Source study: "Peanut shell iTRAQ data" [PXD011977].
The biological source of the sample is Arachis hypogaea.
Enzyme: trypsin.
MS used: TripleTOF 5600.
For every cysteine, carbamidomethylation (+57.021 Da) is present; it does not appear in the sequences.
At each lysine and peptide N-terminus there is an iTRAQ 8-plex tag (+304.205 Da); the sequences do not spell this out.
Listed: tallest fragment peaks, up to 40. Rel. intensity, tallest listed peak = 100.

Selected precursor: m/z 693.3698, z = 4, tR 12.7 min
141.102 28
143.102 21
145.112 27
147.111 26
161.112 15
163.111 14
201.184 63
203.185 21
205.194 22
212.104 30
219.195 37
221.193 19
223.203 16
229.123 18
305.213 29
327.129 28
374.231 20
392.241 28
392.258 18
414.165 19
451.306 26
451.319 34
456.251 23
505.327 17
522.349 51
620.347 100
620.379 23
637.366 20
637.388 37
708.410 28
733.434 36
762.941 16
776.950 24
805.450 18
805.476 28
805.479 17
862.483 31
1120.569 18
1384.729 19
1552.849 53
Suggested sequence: SIDLEEEKPNDSPADAK - confident, 99%
Formula: C98[13C]21H196N29[15N]3O42; Calculated mass: 2769.4800 Da; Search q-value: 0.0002; Precursor neutral mass: 2769.450 Da
Assignments: 620.347 (b3) | 1552.849 (b8) | 522.349 (y2) | 637.388 (y3) | 733.434 (b4) | 451.319 (y1) | 862.483 (b5) | 212.104 (int PN) | 305.213 (intact tag) | 392.241 (b1) | 805.476 (y5) | 708.410 (y4) | 327.129 (int PND) | 776.950 (b8++) | 1120.569 (b7) | 505.327 (b2)